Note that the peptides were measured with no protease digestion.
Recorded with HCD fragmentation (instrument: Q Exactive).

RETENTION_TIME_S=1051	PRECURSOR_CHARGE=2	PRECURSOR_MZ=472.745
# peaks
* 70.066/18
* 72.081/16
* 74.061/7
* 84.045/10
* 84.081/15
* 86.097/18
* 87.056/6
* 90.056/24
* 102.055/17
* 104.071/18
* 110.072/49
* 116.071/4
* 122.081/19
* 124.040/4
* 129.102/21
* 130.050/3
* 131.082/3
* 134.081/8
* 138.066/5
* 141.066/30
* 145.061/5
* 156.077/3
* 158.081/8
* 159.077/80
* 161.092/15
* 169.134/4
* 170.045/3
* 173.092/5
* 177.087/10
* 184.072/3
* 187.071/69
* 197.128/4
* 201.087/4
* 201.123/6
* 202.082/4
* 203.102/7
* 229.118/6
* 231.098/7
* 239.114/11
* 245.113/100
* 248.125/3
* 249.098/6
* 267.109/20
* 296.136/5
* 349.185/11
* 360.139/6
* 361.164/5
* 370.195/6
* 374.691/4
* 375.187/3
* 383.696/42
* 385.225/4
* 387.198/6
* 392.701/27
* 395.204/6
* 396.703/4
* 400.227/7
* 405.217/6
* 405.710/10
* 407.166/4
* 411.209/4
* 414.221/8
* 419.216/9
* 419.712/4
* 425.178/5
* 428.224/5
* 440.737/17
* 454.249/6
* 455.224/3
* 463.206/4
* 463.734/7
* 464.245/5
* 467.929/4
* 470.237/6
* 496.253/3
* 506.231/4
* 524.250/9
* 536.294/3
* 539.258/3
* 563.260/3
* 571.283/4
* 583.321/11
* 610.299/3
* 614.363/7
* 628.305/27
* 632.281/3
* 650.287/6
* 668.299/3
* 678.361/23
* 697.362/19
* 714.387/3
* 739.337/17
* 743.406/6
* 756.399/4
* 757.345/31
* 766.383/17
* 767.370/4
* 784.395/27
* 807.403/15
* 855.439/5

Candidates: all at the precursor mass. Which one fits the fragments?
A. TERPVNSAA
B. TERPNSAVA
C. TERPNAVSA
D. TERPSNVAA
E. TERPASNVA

(A)

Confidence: 99%
Ion assignments:
70.066 imm(P)
72.081 imm(V)
74.061 a1
84.045 imm(E-H2O)
87.056 imm(N)
90.056 y1
102.055 imm(E)
161.092 y2
203.102 a2
231.098 b2
248.125 y3
349.185 b6²⁺
383.696 b7-H2O²⁺
387.198 b3
392.701 b7²⁺
419.216 b8-H2O²⁺
419.712 b8-NH3²⁺
428.224 b8²⁺
463.734 p-H2O²⁺
583.321 b5
697.362 b6
714.387 y7
756.399 a7
766.383 b7-H2O
767.370 b7-NH3
784.395 b7
855.439 b8
Looks chimeric with: GEEGTHVGSA (2+), giving y2 177.087, b2 187.071, y5 470.237, y6 571.283, y7 628.305, y8 757.345